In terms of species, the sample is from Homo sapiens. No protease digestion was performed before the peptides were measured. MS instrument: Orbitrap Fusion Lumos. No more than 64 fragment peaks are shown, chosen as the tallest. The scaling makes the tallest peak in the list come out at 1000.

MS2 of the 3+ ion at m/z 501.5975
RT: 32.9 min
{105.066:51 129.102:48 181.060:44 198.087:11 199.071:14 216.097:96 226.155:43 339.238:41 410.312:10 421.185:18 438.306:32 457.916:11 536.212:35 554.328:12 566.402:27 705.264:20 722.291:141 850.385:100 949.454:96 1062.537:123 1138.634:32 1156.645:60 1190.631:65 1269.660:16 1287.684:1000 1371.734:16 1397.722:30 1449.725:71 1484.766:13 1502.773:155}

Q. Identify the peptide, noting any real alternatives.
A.
1. SQPKIVKWDRDM (prob. 99%)

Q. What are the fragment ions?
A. 198.087 b2-H2O; 199.071 b2-NH3; 216.097 b2; 226.155 PK internal; 339.238 PKI internal; 421.185 y3; 438.306 PKIV internal; 536.212 y4; 554.328 b5; 566.402 PKIVK internal; 705.264 y5-NH3; 722.291 y5; 850.385 y6; 949.454 y7; 1062.537 y8; 1190.631 y9; 1287.684 y10; 1397.722 y11-H2O; 1502.773 p